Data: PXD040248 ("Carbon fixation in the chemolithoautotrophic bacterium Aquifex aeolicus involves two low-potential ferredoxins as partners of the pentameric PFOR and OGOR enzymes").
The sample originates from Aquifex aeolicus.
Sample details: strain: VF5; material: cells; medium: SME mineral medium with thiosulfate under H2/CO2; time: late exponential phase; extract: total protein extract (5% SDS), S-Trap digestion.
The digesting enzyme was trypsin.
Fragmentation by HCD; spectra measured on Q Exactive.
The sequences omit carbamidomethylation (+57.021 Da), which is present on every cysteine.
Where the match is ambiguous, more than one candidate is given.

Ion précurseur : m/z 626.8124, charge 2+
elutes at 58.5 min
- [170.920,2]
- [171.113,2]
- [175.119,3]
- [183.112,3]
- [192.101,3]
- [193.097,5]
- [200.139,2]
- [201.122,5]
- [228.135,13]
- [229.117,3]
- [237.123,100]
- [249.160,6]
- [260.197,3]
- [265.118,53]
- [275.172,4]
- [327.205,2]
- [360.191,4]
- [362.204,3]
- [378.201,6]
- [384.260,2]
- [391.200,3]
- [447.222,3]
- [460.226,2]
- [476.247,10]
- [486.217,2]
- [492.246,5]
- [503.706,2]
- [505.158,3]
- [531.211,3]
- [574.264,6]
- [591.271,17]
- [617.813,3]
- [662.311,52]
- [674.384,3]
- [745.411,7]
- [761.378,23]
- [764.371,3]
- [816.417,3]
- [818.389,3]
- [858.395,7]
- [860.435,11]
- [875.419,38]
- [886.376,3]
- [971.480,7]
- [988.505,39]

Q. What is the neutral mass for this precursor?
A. The expression (m/z − 1.00728) × 2 evaluates to 1251.610 Da.

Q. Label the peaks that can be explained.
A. y3 (275.172); y4 (362.204); y5 (476.247); y6 (591.271); y7 (662.311); y8 (761.378); y9 (875.419); y10 (988.505); b2 (265.118); b3 (378.201); b4 (492.246); y2-H2O (200.139); y2-NH3 (201.122); y9-NH3 (858.395); y10-NH3 (971.480); b3-H2O (360.191); a2 (237.123); VA internal (171.113); LN internal (228.135); LNV internal (327.205); YLN internal (391.200)

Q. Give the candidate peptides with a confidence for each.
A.
1. TYLNVADNSGAK, 99%

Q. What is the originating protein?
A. Large ribosomal subunit protein uL14 (rplN, O67570), residues 6 to 17.

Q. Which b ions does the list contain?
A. b2, b3 and b4.

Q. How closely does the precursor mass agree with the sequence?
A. Calc. m/z 626.8120, error +0.6 ppm.